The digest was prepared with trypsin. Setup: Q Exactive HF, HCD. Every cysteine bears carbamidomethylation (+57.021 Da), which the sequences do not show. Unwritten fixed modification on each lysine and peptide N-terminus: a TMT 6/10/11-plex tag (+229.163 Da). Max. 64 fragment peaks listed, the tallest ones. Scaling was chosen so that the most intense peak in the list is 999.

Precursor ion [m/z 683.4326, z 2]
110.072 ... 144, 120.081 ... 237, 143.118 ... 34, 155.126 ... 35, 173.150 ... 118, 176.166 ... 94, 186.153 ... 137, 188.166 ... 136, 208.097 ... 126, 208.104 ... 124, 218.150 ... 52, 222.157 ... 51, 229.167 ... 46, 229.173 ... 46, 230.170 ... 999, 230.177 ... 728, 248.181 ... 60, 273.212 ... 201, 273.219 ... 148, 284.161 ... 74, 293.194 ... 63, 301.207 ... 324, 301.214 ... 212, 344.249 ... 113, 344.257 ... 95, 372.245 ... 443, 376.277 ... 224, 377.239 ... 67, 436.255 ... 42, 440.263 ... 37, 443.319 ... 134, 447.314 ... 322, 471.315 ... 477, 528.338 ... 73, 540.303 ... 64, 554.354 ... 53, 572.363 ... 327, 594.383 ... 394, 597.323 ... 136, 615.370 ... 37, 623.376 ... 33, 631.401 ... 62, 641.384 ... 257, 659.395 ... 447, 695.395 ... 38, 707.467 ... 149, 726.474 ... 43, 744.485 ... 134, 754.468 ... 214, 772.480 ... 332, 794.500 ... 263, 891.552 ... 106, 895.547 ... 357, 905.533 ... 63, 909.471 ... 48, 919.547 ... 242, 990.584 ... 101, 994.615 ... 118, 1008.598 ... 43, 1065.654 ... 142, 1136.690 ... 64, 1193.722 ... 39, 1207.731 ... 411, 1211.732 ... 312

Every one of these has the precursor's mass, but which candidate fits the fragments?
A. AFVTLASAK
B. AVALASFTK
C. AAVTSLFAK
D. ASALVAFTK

C, namely AAVTSLFAK. For the b and y ions, the match counts are 6 for A, 6 for B, 16 for C and 6 for D.

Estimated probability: 0.99
Matched peaks: 230.17 -> tag ion; 471.32 -> b3; 659.40 -> b5; 372.25 -> b2; 594.38 -> y3; 895.55 -> y6; 772.48 -> b6; 572.36 -> b4; 301.21 -> b1; 447.31 -> y2; 794.50 -> y5; 641.38 -> b5-H2O; 919.55 -> b7; 120.08 -> Imm-F; 376.28 -> y1; 754.47 -> b6-H2O; 273.21 -> a1; 707.47 -> y4; 1065.65 -> y8; 443.32 -> a3; 744.49 -> a6; 994.62 -> y7; 344.25 -> a2; 891.55 -> a7; 990.58 -> b8; 631.40 -> a5; 554.35 -> b4-H2O